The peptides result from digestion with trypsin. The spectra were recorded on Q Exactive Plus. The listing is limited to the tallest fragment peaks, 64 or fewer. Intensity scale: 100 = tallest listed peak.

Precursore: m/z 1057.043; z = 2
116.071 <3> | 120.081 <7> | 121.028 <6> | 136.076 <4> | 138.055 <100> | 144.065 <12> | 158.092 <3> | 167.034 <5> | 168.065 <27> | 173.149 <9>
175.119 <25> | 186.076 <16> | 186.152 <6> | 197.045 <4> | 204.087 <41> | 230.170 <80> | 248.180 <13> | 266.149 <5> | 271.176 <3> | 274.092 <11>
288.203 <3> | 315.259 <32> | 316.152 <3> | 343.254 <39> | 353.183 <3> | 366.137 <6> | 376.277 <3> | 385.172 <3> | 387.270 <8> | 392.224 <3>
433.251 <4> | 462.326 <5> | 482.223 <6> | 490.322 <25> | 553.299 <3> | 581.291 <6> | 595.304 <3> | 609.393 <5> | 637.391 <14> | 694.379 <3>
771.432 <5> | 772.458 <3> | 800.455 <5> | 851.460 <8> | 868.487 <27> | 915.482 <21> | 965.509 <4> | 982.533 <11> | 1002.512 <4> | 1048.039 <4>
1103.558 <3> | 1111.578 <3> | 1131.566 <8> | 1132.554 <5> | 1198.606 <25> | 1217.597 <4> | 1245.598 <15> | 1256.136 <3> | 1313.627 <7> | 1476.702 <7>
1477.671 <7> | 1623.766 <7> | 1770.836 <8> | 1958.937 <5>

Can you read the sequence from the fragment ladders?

The precursor at m/z 1057.043 with charge 2+ has a neutral mass of 2112.071 Da.

y ladder (C-terminus first), start = water + proton (19.018):
y1 175.119: +156.101 = R
y2 288.203: +113.084 = L/I
y3 387.270: +99.067 = V
y(n) 771.432: +384.162 = a gap of unknown composition
y(n) 868.487: +97.055 = P
y(n) 982.533: +114.046 = N
y(n) 1111.578: +129.045 = E
y(n) 1198.606: +87.028 = S
y(n) 1313.627: +115.021 = D
y(n) 1476.702: +163.075 = Y
y(n) 1623.766: +147.064 = F
y(n) 1770.836: +147.070 = F
Interval from the last y ion to the full peptide (MH+): 342.24 = L/I with the terminal +229.16

Take a proton (1.007) as the start and read the b series from the N-terminus:
b1 343.254: +342.247 = L/I with the terminal +229.16
b2 490.322: +147.068 = F
b3 637.391: +147.069 = F
b4 800.455: +163.064 = Y
b5 915.482: +115.027 = D
b6 1002.512: +87.030 = S
b7 1131.566: +129.054 = E
b8 1245.598: +114.032 = N

Putting the steps together: (+229.16)-LFFYDSENP[384.162 Da]VLR. This is not a full sequence. Any L could be I.

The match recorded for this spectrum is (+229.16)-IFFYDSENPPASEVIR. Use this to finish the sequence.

The gap of 384.162 is PASE, calculated 384.164.
Total: 2112.073 Da calculated, 2112.071 Da from the precursor.

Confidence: 0.99
Fragment matches: 175.119 is y1; 288.203 is y2; 387.270 is y3; 771.432 is y7; 868.487 is y8; 982.533 is y9; 1111.578 is y10; 1198.606 is y11; 1313.627 is y12; 1476.702 is y13; 1623.766 is y14; 1770.836 is y15; 343.254 is b1; 490.322 is b2; 637.391 is b3; 800.455 is b4; 915.482 is b5; 1002.512 is b6; 1131.566 is b7; 1245.598 is b8; 158.092 is y1-NH3; 271.176 is y2-NH3; 851.460 is y8-NH3; 965.509 is y9-NH3; 315.259 is a1; 462.326 is a2; 609.393 is a3; 772.458 is a4; 1103.558 is a7; 1217.597 is a8; 1048.039 is prec-H2O 2+; 266.149 is internal PPA; 316.152 is internal SEV; 353.183 is internal PPAS; 385.172 is internal PASE; 482.223 is internal PPASE; 581.291 is internal PPASEV; 120.081 is Imm-F; 136.076 is Imm-Y; 230.170 is tag ion